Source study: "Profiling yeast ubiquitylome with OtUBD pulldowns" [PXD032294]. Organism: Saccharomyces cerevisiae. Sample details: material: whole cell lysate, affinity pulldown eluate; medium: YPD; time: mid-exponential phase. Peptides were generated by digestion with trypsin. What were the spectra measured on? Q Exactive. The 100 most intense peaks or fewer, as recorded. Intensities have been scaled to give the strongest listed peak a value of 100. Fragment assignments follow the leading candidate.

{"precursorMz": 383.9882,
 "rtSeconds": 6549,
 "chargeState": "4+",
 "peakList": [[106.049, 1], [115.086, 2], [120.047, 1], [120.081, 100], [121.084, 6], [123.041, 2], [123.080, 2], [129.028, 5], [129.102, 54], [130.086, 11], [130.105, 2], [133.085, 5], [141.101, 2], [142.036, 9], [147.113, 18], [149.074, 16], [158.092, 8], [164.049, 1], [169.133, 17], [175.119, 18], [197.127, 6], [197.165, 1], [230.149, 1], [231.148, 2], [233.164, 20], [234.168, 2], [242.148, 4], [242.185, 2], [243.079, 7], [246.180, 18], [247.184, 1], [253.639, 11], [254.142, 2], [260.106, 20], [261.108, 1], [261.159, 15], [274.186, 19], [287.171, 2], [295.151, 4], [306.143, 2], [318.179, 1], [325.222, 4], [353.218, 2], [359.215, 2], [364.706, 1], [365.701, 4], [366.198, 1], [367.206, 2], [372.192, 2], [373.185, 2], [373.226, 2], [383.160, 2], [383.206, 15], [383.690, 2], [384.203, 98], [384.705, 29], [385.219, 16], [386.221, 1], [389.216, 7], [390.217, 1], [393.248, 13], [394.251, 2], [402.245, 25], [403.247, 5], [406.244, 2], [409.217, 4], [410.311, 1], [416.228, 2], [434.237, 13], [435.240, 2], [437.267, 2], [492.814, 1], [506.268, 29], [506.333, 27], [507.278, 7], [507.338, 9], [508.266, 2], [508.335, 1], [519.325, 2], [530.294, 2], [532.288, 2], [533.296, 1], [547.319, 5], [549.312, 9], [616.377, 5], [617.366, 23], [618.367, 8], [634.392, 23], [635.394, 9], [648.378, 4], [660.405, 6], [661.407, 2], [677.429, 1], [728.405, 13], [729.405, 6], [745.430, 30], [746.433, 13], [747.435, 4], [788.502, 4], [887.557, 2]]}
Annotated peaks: y1 +R (175.119); y2 +V (274.186); y3 +Q (402.245); y4 +F (549.312); y5 +V (648.378); y6 +P (745.430); y6²⁺ (373.226); y7²⁺ +K (437.267); b2 +KT (230.149); b3 +G (287.171); b4 +F (434.237); b5 +I (547.319); b6 +L (660.405); b7 +K (788.502); b9²⁺ +PV (492.814); y1-NH3 (158.092); y4-NH3 (532.288); y6-NH3 (728.405); y6-NH3²⁺ (364.706); b4-H2O (416.228); b5-NH3 (530.294); a4 (406.244); a5 (519.325); TGF internal (306.143); GFI internal (318.179); KPV internal (325.222); immonium F (120.081); immonium F M+1 (121.084); y3 M+1 (403.247); b4 M+1 (435.240); y4-NH3 M+1 (533.296); b6 M+1 (661.407); y6-NH3 M+1 (729.405); y6 M+1 (746.433); y6 M+2 (747.435)
First choice: KTGFILKPVFQVR, confident
Chemical formula: C74H121N19O16
Mass error: -0.1 ppm
Share of listed intensity explained: 34%
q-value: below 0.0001
Residues the ladder does not order: K1-T2